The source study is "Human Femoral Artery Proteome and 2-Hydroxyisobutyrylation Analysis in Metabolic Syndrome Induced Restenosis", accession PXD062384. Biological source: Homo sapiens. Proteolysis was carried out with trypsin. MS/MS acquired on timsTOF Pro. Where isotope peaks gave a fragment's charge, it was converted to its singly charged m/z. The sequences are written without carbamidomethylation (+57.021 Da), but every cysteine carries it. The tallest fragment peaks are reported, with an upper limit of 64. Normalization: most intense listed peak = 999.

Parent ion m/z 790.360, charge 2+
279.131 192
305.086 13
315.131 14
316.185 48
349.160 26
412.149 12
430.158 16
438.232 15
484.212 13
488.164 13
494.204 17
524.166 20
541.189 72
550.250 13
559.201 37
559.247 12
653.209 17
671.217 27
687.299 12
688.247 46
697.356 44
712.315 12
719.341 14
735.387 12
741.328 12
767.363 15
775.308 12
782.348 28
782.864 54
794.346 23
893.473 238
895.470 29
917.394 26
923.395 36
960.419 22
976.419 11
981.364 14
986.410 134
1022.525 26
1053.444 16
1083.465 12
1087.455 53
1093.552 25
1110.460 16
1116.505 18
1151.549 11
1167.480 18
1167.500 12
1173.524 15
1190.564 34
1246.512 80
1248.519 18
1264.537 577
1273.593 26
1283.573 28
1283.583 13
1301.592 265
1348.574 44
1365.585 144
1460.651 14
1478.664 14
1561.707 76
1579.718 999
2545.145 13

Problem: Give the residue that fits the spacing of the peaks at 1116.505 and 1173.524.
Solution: A gap of 57.019 fits glycine (G), residue mass 57.021.

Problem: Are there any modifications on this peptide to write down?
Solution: Nope.

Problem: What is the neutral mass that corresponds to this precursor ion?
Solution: That works out to 1578.705 Da: (m/z − 1.00728) × 2.

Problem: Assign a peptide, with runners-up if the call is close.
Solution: TLTPGGHAEHDGQPY 99%

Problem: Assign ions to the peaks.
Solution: 1579.718 is precursor; 1264.537 is y12; 1301.592 is b13; 279.131 is y2; 1365.585 is y13; 1246.512 is y12-H2O; 316.185 is b3; 1348.574 is y13-NH3; 1283.573 is b13-H2O; 349.160 is int(PGGH); 1273.593 is a13; 1167.480 is y11; 1116.505 is b11; 1110.460 is y10; 1053.444 is y9; 1173.524 is b12; 1478.664 is y14; 1460.651 is y14-H2O; 735.387 is b8

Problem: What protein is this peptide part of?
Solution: Cysteine-rich protein 2 (CRIP2, P52943), residues 159 to 173.

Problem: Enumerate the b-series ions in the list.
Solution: b3, b8, b11, b12 and b13.

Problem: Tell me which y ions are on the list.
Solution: y2, y9, y10, y11, y12, y13 and y14.